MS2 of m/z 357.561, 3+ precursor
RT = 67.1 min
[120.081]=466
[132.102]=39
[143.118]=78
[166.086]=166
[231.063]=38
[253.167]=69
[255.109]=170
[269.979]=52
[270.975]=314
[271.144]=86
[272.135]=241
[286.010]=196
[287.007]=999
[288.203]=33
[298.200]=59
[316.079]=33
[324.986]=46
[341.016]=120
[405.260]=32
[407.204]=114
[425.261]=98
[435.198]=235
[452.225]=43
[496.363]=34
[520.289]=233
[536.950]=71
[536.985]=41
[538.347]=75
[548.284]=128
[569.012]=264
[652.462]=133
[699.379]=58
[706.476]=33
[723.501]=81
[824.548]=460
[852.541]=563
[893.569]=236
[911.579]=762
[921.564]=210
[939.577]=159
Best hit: LRLLRAESL (high, 99%)
Bonds covered: 5 of 8; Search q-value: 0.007; Observed mass: 1069.661 Da; Stretches of unproven order: L1-L4
Peak assignments: 132.102 (y1); 496.363 (b4); 652.462 (b5); 723.501 (b6); 852.541 (b7); 939.577 (b8); 253.167 (b2-NH3); 706.476 (b6-NH3); 921.564 (b8-H2O); 824.548 (a7); 911.579 (a8)

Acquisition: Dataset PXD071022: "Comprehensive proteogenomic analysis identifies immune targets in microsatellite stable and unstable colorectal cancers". The sample comes from Homo sapiens. The sample: material: primary tumor tissue (colon); clinical group: colorectal adenocarcinoma; extract: HLA class I peptides (W6/32 immunoprecipitation). Take into account that no protease digestion was applied to these peptides. Data acquired on Orbitrap Ascend.